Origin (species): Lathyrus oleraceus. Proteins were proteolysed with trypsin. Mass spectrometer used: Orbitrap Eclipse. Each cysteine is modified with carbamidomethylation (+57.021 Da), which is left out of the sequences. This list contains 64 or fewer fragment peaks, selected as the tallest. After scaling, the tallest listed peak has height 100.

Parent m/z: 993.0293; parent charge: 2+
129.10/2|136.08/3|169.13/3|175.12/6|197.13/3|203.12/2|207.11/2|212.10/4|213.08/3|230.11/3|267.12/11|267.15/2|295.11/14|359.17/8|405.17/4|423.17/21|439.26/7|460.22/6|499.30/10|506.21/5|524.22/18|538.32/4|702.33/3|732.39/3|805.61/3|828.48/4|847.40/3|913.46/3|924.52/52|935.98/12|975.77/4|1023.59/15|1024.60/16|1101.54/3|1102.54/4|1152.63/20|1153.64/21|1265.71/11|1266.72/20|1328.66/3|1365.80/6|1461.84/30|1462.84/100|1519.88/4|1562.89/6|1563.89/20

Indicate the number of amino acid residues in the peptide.
17 residues in total.

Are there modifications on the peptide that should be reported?
Yes; oxidation on M1.

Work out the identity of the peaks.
{"int. PV-CO": 169.13, "y(1)": 175.12, "int. PV": 197.13, "int. PN": 212.10, "int. QT": 230.11, "a(2)": 267.12, "b(2)": 295.11, "b(3)-CH4SO": 359.17, "b(3)": 423.17, "int. PVIE": 439.26, "b(4)-CH4SO": 460.22, "y(4)": 499.30, "b(4)-H2O": 506.21, "b(4)": 524.22, "int. PVIEV": 538.32, "b(6)-H2O": 702.33, "y(8)": 924.52, "y(9)": 1023.59, "y(9) isotope": 1024.60, "y(10)": 1152.63, "y(10) isotope": 1153.64, "y(11)": 1265.71, "y(13)": 1461.84, "y(14)": 1562.89}

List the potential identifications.
M[+15.9949]FQTPVIEVPTNLPNIR
Match probability: 0.99

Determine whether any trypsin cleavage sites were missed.
Zero.

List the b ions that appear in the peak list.
b2, b3 and b4.

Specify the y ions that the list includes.
y1, y4, y8, y9, y10, y11, y13 and y14.

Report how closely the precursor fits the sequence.
m/z (calc) = 993.0299; error = -0.6 ppm.